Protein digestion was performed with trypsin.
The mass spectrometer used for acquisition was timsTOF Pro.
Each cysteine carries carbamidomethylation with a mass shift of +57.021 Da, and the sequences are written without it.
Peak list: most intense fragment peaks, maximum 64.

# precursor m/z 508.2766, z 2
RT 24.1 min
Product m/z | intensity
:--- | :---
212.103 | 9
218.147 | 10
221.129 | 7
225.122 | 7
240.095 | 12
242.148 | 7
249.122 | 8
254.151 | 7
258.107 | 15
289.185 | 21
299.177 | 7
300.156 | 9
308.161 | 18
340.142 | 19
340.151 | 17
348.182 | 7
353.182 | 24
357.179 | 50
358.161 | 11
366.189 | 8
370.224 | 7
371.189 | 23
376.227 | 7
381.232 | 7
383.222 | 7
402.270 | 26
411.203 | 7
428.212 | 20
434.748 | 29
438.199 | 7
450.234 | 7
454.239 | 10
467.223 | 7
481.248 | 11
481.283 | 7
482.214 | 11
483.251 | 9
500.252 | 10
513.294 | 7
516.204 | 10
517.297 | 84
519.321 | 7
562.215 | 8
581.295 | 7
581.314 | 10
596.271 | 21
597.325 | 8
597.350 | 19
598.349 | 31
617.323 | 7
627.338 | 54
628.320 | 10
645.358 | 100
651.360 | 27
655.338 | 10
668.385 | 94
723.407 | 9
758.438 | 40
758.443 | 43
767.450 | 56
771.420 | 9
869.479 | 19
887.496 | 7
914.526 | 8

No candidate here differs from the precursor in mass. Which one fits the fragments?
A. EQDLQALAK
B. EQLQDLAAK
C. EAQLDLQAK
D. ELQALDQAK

Option: B; peptide: EQLQDLAAK.

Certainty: firm
Peak identities:
y2	218.147
y3	289.185
y4	402.270
y5	517.297
y6	645.358
y7	758.443
b2	258.107
b3	371.189
y6-H2O	627.338
y6-NH3	628.320
y8-NH3	869.479
y8-H2O^2+	434.748
b2-H2O	240.095
b3-H2O	353.182
b4-H2O	481.248
b5-H2O	596.271
internal QL	242.148
internal DLA	300.156
internal QDLA	428.212